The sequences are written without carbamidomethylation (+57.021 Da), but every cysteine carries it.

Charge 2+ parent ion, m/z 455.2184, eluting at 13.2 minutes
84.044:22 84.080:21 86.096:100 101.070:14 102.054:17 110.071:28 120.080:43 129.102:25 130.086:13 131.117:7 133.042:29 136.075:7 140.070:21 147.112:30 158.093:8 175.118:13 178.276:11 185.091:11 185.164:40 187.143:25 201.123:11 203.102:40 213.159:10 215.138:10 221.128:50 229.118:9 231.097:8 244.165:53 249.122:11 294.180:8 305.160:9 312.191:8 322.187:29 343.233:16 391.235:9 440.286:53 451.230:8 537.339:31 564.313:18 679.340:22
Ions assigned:
m/z 175.118: y1
m/z 322.187: y2
m/z 451.230: y3
m/z 564.313: y4
m/z 679.340: y5
m/z 231.097: b2
m/z 158.093: y1-NH3
m/z 305.160: y2-NH3
m/z 203.102: a2
m/z 84.044: Imm-E-H2O
m/z 86.096: Imm-L/I
m/z 102.054: Imm-E
m/z 120.080: Imm-F
Match: TEDLEFR (very strong)
Calculated monoisotopic mass: 908.4240 Da
Mass error: -1.9 ppm
Matched intensity: 38%
Bonds covered: 5 of 6
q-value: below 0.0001
Source protein: Lamin-B1 (LMNB1, P20700)
Position in protein: 202-208
Precursor neutral mass: 908.422 Da
Specificity: one end was not made by the enzyme

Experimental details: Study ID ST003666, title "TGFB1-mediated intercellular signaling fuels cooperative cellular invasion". Species of origin: Homo sapiens. Sample conditions: material: conditioned medium; strain: follower subpopulation. The digestion used trypsin. Acquisition: HCD on Thermo Orbitrap Fusion Lumos Tribrid.